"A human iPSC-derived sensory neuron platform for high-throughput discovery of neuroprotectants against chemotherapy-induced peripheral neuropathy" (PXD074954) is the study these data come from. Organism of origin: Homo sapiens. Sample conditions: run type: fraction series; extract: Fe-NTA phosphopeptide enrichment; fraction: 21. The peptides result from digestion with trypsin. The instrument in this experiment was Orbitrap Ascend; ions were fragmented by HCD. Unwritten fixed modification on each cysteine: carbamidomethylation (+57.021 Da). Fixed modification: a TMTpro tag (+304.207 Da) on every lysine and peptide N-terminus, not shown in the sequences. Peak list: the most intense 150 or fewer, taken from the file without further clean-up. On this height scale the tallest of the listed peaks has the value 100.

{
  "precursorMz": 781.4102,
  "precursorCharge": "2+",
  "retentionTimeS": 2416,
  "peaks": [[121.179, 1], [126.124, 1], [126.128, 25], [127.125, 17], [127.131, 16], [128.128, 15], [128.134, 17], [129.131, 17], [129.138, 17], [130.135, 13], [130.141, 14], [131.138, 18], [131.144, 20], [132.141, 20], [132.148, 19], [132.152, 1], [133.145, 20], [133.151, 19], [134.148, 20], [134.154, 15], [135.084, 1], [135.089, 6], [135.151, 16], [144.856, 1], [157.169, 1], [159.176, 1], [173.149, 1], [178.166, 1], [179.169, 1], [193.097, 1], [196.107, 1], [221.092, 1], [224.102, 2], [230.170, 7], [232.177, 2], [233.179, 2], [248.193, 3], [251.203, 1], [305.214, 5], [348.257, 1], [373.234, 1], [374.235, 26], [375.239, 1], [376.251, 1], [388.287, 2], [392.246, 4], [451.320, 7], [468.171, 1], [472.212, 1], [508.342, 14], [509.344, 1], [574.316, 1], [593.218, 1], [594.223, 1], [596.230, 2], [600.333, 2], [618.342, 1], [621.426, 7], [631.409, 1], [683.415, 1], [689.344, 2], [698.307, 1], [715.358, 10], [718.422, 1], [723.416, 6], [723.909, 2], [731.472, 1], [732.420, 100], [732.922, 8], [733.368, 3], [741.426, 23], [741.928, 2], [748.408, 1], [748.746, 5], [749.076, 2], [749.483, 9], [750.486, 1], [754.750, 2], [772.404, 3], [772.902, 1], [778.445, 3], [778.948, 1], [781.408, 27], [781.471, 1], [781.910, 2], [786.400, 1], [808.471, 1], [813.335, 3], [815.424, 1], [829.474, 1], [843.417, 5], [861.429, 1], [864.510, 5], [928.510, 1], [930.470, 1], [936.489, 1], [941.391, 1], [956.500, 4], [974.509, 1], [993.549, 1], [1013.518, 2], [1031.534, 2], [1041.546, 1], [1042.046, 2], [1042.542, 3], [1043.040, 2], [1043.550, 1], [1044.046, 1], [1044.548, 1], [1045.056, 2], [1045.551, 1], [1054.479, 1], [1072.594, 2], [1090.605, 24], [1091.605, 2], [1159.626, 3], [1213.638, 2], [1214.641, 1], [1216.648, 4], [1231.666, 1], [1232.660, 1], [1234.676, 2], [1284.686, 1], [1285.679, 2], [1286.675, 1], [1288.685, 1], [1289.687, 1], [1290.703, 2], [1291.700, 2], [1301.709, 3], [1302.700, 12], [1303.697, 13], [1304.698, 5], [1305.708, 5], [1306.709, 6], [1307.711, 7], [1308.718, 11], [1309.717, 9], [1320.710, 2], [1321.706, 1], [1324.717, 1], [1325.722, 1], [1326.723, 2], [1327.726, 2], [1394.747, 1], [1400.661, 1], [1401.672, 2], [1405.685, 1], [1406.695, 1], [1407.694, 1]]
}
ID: S(+79.97)PEDQLGK (prob. 99%)
Monoisotopic mass: 1560.8046 Da | Bonds covered: 7 of 7 | Protein: Protein TASOR (TASOR, Q9UK61) | Residues: 927-934 | Precursor neutral mass: 1560.806 Da | Order taken from the database: none
Explained peaks: 126.124 [reporter] | 126.128 [reporter] | 127.125 [reporter] | 127.131 [reporter] | 128.128 [reporter] | 128.134 [reporter] | 129.131 [reporter] | 129.138 [reporter] | 130.135 [reporter] | 130.141 [reporter] | 131.138 [reporter] | 131.144 [reporter] | 132.141 [reporter] | 132.148 [reporter] | 132.152 [reporter] | 133.145 [reporter] | 133.151 [reporter] | 134.148 [reporter] | 134.154 [reporter] | 135.151 [reporter] | 305.214 [cleaved tag] | 451.320 [y1+] | 472.212 [b1+] | 508.342 [y2+] | 509.344 [y2+ iso1] | 600.333 [b3-H3PO4+] | 621.426 [y3+] | 698.307 [b3+] | 715.358 [b4-H3PO4+] | 731.472 [y4-H2O+] | 732.420 [precursor-H3PO4++] | 732.922 [precursor-H3PO4++ iso1] | 749.483 [y4+] | 750.486 [y4+ iso1] | 772.404 [precursor-H2O++] | 772.902 [precursor-H2O++ iso1] | 781.408 [precursor++] | 781.910 [precursor++ iso1] | 813.335 [b4+] | 843.417 [b5-H3PO4+] | 864.510 [y5+] | 941.391 [b5+] | 956.500 [b6-H3PO4+] | 993.549 [y6+] | 1013.518 [b7-H3PO4+] | 1054.479 [b6+] | 1072.594 [y7-H2O+] | 1090.605 [y7+] | 1091.605 [y7+ iso1]